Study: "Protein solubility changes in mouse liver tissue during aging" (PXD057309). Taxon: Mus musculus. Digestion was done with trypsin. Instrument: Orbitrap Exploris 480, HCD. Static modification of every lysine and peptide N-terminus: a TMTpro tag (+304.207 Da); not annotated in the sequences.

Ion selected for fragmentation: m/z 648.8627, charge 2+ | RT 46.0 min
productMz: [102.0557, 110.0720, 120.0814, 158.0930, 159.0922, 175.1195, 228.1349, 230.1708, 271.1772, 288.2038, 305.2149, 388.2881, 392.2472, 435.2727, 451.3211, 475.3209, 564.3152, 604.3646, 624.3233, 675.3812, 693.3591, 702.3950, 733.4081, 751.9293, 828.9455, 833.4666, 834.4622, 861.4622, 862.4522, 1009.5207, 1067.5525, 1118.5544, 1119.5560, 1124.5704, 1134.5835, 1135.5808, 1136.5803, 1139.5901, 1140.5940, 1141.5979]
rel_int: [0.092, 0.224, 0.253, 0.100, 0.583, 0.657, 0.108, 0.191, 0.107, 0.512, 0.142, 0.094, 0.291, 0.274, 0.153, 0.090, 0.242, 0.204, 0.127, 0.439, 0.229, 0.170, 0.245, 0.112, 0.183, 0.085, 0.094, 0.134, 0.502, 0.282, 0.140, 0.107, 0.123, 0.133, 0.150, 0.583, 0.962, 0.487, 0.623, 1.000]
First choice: GLEEEFLR (confident, 99%)
Precursor error: +4.8 ppm
Intensity explained: 35%
Cleavages seen: 6 of 7
From protein: Tryptophan 2,3-dioxygenase (Tdo2, P48776)
Protein positions: 233-240
Annotated peaks:
102.0557 → immonium E
120.0814 → immonium F
158.0930 → y1-17
175.1195 → y1
271.1772 → y2-17
288.2038 → y2
305.2149 → cleaved tag
435.2727 → y3
475.3209 → b2
564.3152 → y4
604.3646 → b3
693.3591 → y5
733.4081 → b4
862.4522 → b5
1009.5207 → b6